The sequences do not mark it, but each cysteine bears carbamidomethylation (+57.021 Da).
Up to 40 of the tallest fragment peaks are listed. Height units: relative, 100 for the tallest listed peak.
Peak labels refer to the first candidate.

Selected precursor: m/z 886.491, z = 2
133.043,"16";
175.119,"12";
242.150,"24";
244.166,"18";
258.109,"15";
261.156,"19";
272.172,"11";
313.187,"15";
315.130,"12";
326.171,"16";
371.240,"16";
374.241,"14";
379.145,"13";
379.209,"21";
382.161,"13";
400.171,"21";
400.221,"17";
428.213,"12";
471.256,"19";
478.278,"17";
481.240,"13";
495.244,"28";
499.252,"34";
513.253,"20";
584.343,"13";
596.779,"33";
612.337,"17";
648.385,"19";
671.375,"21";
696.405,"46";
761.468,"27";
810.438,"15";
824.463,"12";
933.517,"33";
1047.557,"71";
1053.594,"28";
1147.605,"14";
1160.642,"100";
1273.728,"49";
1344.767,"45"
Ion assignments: y1 +R at 175.119, y3 +GF at 379.209, y4 +V at 478.278, y6 +GI at 648.385, y7 +I at 761.468, y9 +GD at 933.517, y10 +N at 1047.557, y11 +L at 1160.642, y12 +I at 1273.728, y13 +A at 1344.767, b3 +GEA at 258.109, b4 +G at 315.130, b5 +L at 428.213, b6 +A at 499.252, b7 +I at 612.337, b6-H2O at 481.240, a5 at 400.221, a6 at 471.256, a7 at 584.343, int AGL at 242.150, int AGLA at 313.187
First choice: GEAGLAILNGDIGIVGFR
Probability correct: 99%
Monoisotopic mass: 1770.9628 Da; Matched intensity: 61%; Backbone bonds with an ion: 12 of 17; From protein: Collagen IV NC1 domain-containing protein (PSYICH_LOCUS9527, A0A9P0D3D8); Precursor neutral mass: 1770.967 Da

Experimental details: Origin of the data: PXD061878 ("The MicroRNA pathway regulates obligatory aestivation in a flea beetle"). Sample source (organism): Psylliodes chrysocephalus. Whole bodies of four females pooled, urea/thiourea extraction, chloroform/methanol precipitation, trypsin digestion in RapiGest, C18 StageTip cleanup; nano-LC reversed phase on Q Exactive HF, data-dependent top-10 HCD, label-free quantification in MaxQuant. Sample conditions: material: whole body, adult females (pool of 4). Protease for the digest: trypsin. Fragmented using HCD.